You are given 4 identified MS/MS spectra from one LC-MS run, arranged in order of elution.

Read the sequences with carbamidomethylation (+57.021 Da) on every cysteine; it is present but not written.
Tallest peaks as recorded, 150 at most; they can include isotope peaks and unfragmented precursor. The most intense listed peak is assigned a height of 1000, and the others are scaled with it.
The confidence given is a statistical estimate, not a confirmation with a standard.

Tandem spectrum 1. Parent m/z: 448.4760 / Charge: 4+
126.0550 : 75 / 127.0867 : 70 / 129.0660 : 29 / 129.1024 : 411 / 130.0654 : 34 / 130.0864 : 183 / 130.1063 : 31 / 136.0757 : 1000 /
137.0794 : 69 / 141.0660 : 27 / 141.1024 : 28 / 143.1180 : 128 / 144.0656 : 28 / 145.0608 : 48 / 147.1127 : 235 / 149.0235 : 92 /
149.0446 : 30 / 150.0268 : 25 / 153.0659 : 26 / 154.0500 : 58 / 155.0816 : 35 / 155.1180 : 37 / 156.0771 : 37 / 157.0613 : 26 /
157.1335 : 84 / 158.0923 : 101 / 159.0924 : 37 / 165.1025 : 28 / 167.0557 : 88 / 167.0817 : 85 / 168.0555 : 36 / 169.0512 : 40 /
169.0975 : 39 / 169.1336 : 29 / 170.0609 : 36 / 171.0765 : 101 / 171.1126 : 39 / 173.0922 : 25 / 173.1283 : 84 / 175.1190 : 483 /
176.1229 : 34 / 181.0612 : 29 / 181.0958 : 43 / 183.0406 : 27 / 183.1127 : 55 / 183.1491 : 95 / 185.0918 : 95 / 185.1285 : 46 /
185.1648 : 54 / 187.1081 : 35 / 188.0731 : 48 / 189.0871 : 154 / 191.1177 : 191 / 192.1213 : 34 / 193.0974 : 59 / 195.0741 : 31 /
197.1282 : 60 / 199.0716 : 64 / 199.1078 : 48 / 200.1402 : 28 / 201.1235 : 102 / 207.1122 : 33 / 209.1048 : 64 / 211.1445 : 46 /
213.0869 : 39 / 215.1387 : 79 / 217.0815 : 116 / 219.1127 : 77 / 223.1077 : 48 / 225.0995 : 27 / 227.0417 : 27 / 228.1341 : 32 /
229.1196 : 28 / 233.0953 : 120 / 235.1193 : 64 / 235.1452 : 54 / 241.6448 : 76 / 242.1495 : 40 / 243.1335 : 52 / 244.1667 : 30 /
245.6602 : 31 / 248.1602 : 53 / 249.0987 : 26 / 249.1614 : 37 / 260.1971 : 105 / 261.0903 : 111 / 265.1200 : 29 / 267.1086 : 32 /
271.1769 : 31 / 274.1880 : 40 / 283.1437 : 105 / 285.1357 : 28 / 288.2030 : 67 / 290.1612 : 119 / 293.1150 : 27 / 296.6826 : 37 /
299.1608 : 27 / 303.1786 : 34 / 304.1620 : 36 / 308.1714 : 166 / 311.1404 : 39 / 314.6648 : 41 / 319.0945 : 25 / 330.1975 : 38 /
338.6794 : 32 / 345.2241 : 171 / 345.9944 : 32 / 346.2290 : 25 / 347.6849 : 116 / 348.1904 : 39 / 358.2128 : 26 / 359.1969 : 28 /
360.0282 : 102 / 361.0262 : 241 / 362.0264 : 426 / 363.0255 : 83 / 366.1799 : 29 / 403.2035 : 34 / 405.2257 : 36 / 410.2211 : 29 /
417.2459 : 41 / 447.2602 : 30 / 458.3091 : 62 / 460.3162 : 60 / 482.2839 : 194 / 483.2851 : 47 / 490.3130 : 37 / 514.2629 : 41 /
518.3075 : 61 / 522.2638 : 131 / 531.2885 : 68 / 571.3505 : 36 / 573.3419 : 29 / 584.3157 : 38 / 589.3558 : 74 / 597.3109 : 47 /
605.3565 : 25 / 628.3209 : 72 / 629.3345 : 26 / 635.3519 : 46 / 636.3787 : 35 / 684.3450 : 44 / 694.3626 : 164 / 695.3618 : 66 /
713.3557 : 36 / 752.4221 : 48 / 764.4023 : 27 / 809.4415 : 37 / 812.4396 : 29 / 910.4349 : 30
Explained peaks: y1 +R 175.12 | y2 +V 274.19 | y3 +A 345.22 | y4 +H 482.28 | y4++ 241.64 | y5 +D 597.31 | y5++ 299.16 | y6 +P 694.36 | y6++ 347.68 | y8 +SE 910.43 | b2 +GL 171.11 | b3 +H 308.17 | b4 +P 405.23 | b5 +L 518.31 | y1-NH3 158.09 | y6-H2O++ 338.68 | y7-H2O++ 403.20 | b3-H2O 290.16 | a2 143.12 | a5 490.31 | internal LFS 348.19 | internal PLF 358.21 | y1 isotope 176.12 | y3 isotope 346.23 | y4 isotope 483.29 | y6 isotope 695.36
Top hit: GLHPLFSESEPDHAVR
Match confidence: 0.99
Formula: C79H119N23O25; Monoisotopic mass: 1789.8747 Da; Stretches of unproven order: G1-L2, F6-E8, S9-E10
Likely co-fragmented peptide: SGYESLLK (2+, m/z 448.74): b2 145.06 | y1 147.11 | y2 260.20 | y4 460.32 | y5 589.36 | y6 752.42 | y7 809.44

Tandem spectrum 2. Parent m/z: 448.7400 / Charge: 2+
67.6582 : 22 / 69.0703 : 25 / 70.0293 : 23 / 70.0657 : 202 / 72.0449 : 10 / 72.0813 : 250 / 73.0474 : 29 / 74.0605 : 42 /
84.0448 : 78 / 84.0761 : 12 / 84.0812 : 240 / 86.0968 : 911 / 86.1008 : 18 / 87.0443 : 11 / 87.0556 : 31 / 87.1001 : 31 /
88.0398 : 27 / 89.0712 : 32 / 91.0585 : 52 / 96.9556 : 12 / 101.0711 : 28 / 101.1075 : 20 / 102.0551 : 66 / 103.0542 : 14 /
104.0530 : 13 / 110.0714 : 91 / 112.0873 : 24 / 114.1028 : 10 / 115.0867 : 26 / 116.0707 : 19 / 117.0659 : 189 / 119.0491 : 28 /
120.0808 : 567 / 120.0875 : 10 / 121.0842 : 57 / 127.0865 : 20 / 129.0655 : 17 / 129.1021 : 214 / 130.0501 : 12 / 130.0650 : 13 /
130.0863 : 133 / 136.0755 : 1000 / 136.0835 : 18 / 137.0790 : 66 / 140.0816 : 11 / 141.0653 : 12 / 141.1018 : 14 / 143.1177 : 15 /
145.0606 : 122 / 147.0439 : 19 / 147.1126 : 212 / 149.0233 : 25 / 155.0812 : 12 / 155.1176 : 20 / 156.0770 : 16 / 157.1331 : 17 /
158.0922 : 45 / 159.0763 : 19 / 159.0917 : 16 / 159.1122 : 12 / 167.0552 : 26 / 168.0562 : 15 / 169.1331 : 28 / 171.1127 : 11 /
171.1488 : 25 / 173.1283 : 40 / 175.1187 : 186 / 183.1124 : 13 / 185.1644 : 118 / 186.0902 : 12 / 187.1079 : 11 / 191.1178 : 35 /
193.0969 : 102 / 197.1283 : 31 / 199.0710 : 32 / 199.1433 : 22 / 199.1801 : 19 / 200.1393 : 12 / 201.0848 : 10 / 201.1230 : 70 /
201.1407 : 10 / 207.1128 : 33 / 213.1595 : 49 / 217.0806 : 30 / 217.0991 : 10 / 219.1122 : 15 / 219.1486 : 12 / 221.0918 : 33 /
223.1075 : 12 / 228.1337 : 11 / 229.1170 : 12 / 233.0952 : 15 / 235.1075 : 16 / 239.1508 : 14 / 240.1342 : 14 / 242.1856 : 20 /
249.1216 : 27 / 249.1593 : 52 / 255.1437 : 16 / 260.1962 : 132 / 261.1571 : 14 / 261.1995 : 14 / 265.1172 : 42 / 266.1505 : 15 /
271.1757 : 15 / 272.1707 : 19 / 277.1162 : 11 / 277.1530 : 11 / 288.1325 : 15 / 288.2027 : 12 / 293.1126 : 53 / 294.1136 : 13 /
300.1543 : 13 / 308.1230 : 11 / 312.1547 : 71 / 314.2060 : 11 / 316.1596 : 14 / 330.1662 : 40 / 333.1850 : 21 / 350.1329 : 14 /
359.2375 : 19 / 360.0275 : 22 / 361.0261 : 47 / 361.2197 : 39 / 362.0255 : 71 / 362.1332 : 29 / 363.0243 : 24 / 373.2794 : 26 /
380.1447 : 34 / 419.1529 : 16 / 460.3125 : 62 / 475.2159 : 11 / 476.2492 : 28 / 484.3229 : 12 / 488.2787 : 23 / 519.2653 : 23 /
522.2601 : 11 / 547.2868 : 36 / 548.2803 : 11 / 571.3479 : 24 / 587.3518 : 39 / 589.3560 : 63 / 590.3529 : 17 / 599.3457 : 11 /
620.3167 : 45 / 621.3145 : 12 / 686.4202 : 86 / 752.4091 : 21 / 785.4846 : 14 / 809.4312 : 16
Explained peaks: y1 +K 147.11 | y2 +L 260.20 | y3 +L 373.28 | y4 +S 460.31 | y5 +E 589.36 | y7 +GY 809.43 | b2 +SG 145.06 | b3 +Y 308.12 | y1-H2O 129.10 | y1-NH3 130.09 | y2-H2O 242.19 | y5-H2O 571.35 | b4-H2O 419.15 | a2 117.07 | internal SL-CO 173.13 | internal SL-H2O 183.11 | internal GY-CO 193.10 | internal ES-H2O 199.07 | internal SL 201.12 | internal ES 217.08 | internal GY 221.09 | internal YE-CO 265.12 | internal YE 293.11 | internal ESL-H2O 312.15 | internal SLL 314.21 | internal ESL 330.17 | internal GYE 350.13 | internal YES-H2O 362.13 | internal YES 380.14 | E-H2O immonium 84.04 | K-NH3 immonium 84.08 | L/I immonium 86.10 | K immonium 101.11 | E immonium 102.06 | Y immonium 136.08 | Y immonium isotope 137.08 | y2 isotope 261.20 | internal YE isotope 294.11
Top hit: SGYESLLK
Match confidence: 0.99
Formula: C40H65N9O14; Monoisotopic mass: 895.4651 Da; Stretches of unproven order: none

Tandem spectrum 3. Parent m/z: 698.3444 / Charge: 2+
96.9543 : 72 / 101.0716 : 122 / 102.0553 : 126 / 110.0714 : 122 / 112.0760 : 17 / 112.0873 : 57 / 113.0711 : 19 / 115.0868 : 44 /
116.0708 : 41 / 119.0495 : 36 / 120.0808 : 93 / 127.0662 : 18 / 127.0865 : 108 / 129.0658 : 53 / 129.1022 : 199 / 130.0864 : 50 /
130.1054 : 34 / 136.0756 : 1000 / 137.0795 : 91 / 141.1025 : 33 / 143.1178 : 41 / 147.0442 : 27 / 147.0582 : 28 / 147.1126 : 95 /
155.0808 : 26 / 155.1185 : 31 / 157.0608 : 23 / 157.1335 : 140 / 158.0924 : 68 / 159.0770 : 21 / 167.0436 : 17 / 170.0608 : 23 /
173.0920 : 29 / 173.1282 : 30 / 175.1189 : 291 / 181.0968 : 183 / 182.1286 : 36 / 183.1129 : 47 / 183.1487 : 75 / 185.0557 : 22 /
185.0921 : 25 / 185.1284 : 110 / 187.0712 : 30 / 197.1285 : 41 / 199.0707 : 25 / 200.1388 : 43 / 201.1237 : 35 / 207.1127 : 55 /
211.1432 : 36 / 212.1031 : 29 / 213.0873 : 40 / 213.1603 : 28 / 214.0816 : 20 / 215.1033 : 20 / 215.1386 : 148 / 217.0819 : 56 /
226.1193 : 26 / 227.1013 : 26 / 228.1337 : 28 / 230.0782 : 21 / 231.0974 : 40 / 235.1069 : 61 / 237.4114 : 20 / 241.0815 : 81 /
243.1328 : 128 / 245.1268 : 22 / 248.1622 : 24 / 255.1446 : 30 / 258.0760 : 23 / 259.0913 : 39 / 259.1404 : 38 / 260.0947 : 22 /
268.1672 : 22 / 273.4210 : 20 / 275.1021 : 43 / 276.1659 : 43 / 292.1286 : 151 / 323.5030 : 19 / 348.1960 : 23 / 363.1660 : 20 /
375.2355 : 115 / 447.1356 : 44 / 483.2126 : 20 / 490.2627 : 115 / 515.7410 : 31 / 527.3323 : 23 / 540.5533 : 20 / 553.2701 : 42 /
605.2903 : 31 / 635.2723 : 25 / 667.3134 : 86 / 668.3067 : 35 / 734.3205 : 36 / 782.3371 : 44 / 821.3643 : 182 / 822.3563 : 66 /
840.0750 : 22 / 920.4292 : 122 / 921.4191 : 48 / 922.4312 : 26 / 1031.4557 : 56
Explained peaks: y1 +R 175.12 | y2 +T 276.17 | y3 +V 375.24 | y4 +D 490.26 | y5 +D 605.29 | y7 +SE 821.36 | y8 +V 920.43 | b2 +LA 185.13 | b3 +Y 348.20 | y1-NH3 158.09 | y2-NH3 259.14 | y9-NH3 1031.46 | y9-H2O++ 515.74 | a2 157.13 | internal AYQ 363.17 | internal SEDD 447.14 | Q immonium 101.07 | E immonium 102.06 | R-NH3 immonium 112.09 | Y immonium 136.08 | Y immonium isotope 137.08
Top hit: LAYQVSEDDVTR
Match confidence: 0.99
Formula: C59H94N16O23; Monoisotopic mass: 1394.6678 Da; Stretches of unproven order: L1-A2, S6-E7

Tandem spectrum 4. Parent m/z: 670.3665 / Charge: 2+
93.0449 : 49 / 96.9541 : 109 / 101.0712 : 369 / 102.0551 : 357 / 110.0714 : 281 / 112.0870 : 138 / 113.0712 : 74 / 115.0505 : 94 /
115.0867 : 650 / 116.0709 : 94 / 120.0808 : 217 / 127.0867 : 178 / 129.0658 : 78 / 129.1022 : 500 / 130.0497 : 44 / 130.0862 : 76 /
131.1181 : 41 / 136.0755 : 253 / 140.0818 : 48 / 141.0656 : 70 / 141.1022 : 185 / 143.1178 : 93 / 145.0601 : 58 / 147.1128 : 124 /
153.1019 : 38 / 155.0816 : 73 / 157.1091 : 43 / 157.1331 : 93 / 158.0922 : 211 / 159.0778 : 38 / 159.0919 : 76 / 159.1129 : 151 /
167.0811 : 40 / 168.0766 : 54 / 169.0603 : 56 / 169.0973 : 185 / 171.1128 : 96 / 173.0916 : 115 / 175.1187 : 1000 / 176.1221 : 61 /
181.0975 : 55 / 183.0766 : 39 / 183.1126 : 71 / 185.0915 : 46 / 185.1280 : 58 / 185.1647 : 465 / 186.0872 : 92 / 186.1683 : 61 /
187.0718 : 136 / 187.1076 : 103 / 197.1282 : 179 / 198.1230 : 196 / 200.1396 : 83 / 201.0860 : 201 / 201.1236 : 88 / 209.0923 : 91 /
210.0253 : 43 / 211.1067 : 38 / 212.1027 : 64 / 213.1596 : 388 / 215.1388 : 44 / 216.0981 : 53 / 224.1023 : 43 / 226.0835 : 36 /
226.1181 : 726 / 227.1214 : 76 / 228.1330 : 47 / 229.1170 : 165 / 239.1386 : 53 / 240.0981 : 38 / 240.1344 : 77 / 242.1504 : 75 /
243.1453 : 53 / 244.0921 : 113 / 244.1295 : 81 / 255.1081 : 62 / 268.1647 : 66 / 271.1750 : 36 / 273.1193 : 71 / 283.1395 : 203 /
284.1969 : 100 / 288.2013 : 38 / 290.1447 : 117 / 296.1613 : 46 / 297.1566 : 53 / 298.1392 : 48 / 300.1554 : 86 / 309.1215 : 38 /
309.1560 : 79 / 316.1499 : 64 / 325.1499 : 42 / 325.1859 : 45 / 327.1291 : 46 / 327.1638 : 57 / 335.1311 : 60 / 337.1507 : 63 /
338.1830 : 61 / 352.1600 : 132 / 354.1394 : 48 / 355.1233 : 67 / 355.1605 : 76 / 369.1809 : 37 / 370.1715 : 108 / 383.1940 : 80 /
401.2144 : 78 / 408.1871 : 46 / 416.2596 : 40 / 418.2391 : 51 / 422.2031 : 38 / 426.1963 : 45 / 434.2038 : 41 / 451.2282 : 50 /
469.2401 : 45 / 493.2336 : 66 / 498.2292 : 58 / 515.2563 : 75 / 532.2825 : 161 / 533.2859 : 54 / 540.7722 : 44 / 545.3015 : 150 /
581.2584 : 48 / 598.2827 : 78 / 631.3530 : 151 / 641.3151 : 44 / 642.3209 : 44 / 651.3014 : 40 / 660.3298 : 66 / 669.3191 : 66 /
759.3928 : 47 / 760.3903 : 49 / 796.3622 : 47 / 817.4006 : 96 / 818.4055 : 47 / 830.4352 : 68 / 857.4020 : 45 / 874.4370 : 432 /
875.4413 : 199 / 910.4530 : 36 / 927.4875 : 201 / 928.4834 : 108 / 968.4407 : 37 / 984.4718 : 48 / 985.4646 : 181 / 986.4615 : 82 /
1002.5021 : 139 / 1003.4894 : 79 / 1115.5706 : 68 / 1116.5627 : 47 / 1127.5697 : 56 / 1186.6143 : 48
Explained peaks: y1 +R 175.12 | y2 +I 288.20 | y3 +Q 416.26 | y4 +E 545.30 | y5 +D 660.33 | y6 +V 759.39 | y7 +A 830.44 | y8 +P 927.49 | y10 +AE 1127.57 | b2 +LV 213.16 | b3 +A 284.20 | y1-H2O 157.11 | y1-NH3 158.09 | y2-NH3 271.18 | y8-NH3 910.45 | a2 185.16 | Q immonium 101.07 | E immonium 102.06 | R-NH3 immonium 112.09 | y1 isotope 176.12 | a2 isotope 186.17 | y8 isotope 928.48
Top hit: LVAEPAVDEQIR
Match confidence: 0.99
Formula: C58H98N16O20; Monoisotopic mass: 1338.7143 Da; Stretches of unproven order: L1-V2

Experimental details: For digestion, trypsin was used. Frag. method: HCD.